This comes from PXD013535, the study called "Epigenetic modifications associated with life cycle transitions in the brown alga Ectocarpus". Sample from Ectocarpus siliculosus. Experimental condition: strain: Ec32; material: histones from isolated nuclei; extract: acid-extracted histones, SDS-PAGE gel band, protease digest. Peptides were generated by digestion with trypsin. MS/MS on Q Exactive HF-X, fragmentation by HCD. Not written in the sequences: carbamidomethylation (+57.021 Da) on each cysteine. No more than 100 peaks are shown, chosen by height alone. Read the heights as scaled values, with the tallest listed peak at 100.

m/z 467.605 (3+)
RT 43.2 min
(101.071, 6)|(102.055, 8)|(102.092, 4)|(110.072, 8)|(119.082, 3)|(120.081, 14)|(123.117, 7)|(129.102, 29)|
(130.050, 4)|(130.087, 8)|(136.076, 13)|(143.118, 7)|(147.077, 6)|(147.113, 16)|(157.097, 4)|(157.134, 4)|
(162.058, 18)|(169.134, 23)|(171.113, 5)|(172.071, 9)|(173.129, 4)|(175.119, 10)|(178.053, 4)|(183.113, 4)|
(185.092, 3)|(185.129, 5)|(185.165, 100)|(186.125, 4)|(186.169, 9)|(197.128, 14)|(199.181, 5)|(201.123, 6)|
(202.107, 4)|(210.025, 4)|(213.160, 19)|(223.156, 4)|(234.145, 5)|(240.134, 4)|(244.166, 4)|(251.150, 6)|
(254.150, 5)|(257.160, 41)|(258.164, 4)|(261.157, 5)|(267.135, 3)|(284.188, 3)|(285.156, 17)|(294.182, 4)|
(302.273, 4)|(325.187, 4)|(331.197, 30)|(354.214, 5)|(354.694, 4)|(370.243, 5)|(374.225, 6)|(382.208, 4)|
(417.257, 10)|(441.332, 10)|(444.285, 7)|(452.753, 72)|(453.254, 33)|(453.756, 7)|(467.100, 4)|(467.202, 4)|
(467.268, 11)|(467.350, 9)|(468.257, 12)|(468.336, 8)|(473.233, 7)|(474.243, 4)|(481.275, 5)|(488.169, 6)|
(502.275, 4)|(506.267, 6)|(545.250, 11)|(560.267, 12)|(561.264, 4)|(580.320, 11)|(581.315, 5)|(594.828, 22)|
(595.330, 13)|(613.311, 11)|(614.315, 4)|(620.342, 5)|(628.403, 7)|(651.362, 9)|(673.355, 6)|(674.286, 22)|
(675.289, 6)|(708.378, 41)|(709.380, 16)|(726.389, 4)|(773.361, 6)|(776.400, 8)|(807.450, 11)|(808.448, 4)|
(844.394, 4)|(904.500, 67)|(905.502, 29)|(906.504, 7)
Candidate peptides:
1) VIGGGLPVGAYGGRK: secure
Modified residues: none | Share of listed intensity explained: 57% | Bond coverage: 8 of 14 | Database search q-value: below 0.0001 | Neutral mass: 1399.793 Da | Order not fixed by the main ion series: V1-I2, G3-L6, G12-R14
What each peak is: [(185.165, "a2"), (452.753, "y9++"), (904.500, "y9"), (708.378, "y7"), (453.254, "y9++ iso1"), (129.102, "y1-H2O"), (905.502, "y9 iso1"), (169.134, "int PV-CO"), (594.828, "y13++"), (213.160, "b2"), (285.156, "int IGGG"), (709.380, "y7 iso1"), (147.113, "y1"), (197.128, "int PV"), (136.076, "imm(Y)"), (595.330, "y13++ iso1"), (807.450, "y8"), (580.320, "y5"), (417.257, "y4"), (172.071, "int GGG"), (651.362, "y6"), (186.169, "a2 iso1"), (130.087, "y1-NH3"), (143.118, "int IG-CO"), (453.756, "y9++ iso2"), (906.504, "y9 iso2"), (171.113, "int IG"), (254.150, "int PVG"), (325.187, "int GGLP"), (354.694, "y7++"), (808.448, "y8 iso1"), (157.097, "int VG")]
Likely also present: HIYAQIISPDGGK [z=3] - b2 251.150, y3 261.157, y5 473.233, y6 560.267, b5 613.311, y7 673.355, b6 726.389